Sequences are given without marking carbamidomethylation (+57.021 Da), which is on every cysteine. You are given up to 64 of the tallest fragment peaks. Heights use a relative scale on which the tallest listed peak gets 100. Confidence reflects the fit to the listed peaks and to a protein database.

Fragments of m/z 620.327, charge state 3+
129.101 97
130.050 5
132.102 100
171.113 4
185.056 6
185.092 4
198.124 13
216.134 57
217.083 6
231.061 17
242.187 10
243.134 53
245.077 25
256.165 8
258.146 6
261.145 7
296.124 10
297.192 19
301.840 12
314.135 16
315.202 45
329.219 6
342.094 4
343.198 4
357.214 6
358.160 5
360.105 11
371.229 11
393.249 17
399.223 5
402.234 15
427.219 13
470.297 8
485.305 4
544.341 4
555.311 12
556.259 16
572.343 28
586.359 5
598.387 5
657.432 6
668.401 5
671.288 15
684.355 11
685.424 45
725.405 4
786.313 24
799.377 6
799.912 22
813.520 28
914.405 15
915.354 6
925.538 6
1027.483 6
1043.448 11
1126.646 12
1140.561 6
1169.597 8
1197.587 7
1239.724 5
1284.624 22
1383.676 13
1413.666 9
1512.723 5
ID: SKVSGLLKPSELEDDEL [very strong]
Modifications: none | Chemical formula: C80H135N19O31 | Share of listed intensity explained: 67% | Bond coverage: 10 of 16 | From protein: Importin N-terminal domain-containing protein (SMACR_02502, A0A8S8ZG42) | Protein positions: 1062-1078 | Precursor neutral mass: 1857.959 Da | Residues the ladder does not order: S1-K2, G5-L6, P9-E11, E13-D15
Labelled peaks:
129.101 97 ?
130.050 5 ?
132.102 100 y1
171.113 4 GL internal
185.056 6 ?
185.092 4 PS internal
198.124 13 b2-H2O
216.134 57 b2
217.083 6 SE internal
231.061 17 DD internal
242.187 10 LK internal
243.134 53 y2-H2O
245.077 25 ED internal
256.165 8 ?
258.146 6 SGL internal
261.145 7 y2
296.124 10 PSE-H2O internal
297.192 19 b3-H2O
301.840 12 ?
314.135 16 PSE internal
315.202 45 b3
329.219 6 ?
342.094 4 EDD-H2O internal
343.198 4 ?
357.214 6 VSGL internal
358.160 5 y3-H2O
360.105 11 EDD internal
371.229 11 SGLL internal
393.249 17 ?
399.223 5 ?
402.234 15 b4
427.219 13 PSEL internal
470.297 8 ?
485.305 4 ?
544.341 4 a6
555.311 12 b6-NH3
556.259 16 PSELE internal
572.343 28 b6
586.359 5 ?
598.387 5 ?
657.432 6 a7
668.401 5 b7-NH3
671.288 15 PSELED internal
684.355 11 ?
685.424 45 b7
725.405 4 ?
786.313 24 ?
799.377 6 ?
799.912 22 b15^2+
813.520 28 b8
914.405 15 ?
915.354 6 ?
925.538 6 ?
1027.483 6 ?
1043.448 11 ?
1126.646 12 b11
1140.561 6 ?
1169.597 8 ?
1197.587 7 ?
1239.724 5 b12
1284.624 22 ?
1383.676 13 y12-NH3
1413.666 9 ?
1512.723 5 ?

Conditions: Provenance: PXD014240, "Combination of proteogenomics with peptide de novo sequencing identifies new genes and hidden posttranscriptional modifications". Species: Sordaria macrospora. Recorded for this sample: strain: R19027 (wild type); genotype: wild type; genome: PRJNA391581; material: mycelium; time: 7 days; medium: BMM liquid medium; method: trypsin digestion, pH 8. Protein digestion was performed with trypsin.